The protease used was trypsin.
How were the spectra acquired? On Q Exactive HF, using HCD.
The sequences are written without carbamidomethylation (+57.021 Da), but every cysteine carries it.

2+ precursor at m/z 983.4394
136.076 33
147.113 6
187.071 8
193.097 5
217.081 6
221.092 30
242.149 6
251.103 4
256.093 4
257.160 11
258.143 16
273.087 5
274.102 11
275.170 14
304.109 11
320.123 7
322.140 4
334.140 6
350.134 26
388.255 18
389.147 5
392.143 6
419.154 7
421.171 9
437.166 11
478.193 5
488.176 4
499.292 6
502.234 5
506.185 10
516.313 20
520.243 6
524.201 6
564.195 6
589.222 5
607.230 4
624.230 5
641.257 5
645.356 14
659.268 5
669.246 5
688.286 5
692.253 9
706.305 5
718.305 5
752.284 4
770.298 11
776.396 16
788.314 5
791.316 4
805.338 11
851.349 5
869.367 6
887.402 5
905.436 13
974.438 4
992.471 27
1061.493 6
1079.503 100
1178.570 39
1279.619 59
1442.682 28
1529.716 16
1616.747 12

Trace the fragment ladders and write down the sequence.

Precursor at m/z 983.4394 and 2+, hence neutral mass 1964.864 Da.

y series | from C-terminus | start H2O + H+ (19.018):
y1 147.113: +128.095 = K
y2 275.170: +128.057 = Q
y3 388.255: +113.085 = L/I
y4 516.313: +128.058 = Q
y5 645.356: +129.043 = E
y6 776.396: +131.040 = M
y7 905.436: +129.040 = E
y8 992.471: +87.035 = S
y9 1079.503: +87.032 = S
y10 1178.570: +99.067 = V
y11 1279.619: +101.049 = T
y12 1442.682: +163.063 = Y
y13 1529.716: +87.034 = S
y14 1616.747: +87.031 = S
Last y ion to whole peptide (MH+): 349.12 = a gap consistent with W + Y

b ions in order from the N-terminus, measured from a proton (1.007):
b2 221.092: +220.085 = a gap consistent with G + Y
b3 350.134: +129.042 = E
b4 437.166: +87.032 = S
b5 524.201: +87.035 = S
b7 788.314: +264.113 = a gap consistent with T + Y

Sequence with mass gaps: (220.085 Da)ESSYTVSSEMEQLQK. Read L as L or I.

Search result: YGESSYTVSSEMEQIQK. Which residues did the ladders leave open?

The gap of 220.085 is YG, calculated 220.085.
Its calculated mass is 1964.867 Da, and the precursor gives 1964.864.

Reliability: 99%
Ion assignments: imm. Y = 136.076, y1 = 147.113, int GE = 187.071, a2 = 193.097, int ES = 217.081, b2 = 221.092, int QI = 242.149, int SY = 251.103, int GES-H2O = 256.093, y2-H2O = 257.160, y2-NH3 = 258.143, int GES = 274.102, y2 = 275.170, a3 = 322.140, b3 = 350.134, y3 = 388.255, int MEQ = 389.147, b4-H2O = 419.154, b4 = 437.166, int MEQI = 502.234, b5-H2O = 506.185, y4 = 516.313, b5 = 524.201, y5 = 645.356, b6-H2O = 669.246, b7-H2O = 770.298, y6 = 776.396, b7 = 788.314, b8-H2O = 869.367, y7 = 905.436, prec-H2O 2+ = 974.438, y8 = 992.471, y9-H2O = 1061.493, y9 = 1079.503, y10 = 1178.570, y11 = 1279.619, y12 = 1442.682, y13 = 1529.716, y14 = 1616.747